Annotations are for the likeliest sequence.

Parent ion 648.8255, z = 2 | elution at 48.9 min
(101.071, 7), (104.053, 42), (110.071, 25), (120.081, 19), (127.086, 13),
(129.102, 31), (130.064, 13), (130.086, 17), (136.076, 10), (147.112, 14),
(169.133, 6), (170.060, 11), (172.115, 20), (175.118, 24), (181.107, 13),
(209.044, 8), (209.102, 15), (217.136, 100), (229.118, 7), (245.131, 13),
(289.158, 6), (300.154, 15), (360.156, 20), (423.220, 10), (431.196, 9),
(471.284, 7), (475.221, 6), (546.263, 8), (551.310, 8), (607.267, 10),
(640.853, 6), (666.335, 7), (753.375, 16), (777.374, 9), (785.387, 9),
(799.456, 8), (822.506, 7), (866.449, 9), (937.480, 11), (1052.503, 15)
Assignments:
217.136 a2
104.053 immonium M
129.102 y1-H2O
360.156 b3
120.081 immonium F
130.086 y1-NH3
753.375 y6
1052.503 y9
300.154 LDA internal
147.112 y1
245.131 b2
937.480 y8
423.220 y3
866.449 y7
431.196 b4
551.310 y4
666.335 y5
229.118 LD internal
Sequences that fit:
  MLDALSDKFEK 99%
Modifications: none
Chemical formula: C57H93N13O19S
Calculated monoisotopic mass: 1295.6431 Da
From protein: Signal recognition particle protein (ffh, A0A0K2GG99)
Residues: 1-11
Neutral mass: 1295.636 Da
Residues whose order the peaks leave open: M1-L2, F9-E10

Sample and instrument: Organism(s): Nitrospira moscoviensis. Proteins were cut into peptides with trypsin. The data come from Q Exactive.